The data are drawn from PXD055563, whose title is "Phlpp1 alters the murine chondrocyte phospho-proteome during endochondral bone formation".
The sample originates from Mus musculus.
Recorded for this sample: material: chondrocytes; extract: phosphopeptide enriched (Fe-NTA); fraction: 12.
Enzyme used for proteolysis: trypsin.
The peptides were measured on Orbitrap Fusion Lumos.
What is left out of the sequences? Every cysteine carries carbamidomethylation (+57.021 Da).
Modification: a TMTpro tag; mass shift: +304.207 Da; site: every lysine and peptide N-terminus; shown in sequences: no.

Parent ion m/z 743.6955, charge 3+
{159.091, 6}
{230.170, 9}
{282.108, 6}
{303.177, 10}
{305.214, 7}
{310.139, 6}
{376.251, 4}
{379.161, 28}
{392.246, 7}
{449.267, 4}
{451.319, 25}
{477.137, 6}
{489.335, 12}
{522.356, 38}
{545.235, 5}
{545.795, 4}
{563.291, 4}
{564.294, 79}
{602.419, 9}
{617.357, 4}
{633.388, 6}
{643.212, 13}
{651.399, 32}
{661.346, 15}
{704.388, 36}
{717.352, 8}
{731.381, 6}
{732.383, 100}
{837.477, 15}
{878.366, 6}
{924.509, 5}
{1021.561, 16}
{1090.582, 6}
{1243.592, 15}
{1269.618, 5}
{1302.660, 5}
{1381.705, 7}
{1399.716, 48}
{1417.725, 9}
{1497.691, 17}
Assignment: SGDPAPPDS[Phospho]PSWEAK
Probability correct: 99%
Formula: C83[13C]14H148N19[15N]4O34P | Theoretical neutral mass: 2228.0648 Da | Precursor mass error: -0.0 ppm | Intensity explained: 75% | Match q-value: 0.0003 | Source protein: Splicing factor, arginine/serine-rich 19 (Scaf1, Q5U4C3) | Taxon: Mus musculus | Precursor neutral mass: 2228.065 Da | Residues whose order the peaks leave open: P6-S9
Ions assigned: imm W at 159.091, whole tag at 305.214, PPD internal at 310.139, b1 at 392.246, b2 at 449.267, y1 at 451.319, PPDS[Phospho] internal at 477.137, y2 at 522.356, y7-H3PO4 2+ at 545.795, b3 at 564.294, y3-H2O at 633.388, y3 at 651.399, b4 at 661.346, a5 at 704.388, b5 at 732.383, y4 at 837.477, y5 at 924.509, y6 at 1021.561, y7-H3PO4 at 1090.582, y9-H3PO4 at 1302.660, y10-H3PO4 at 1399.716, y10 at 1497.691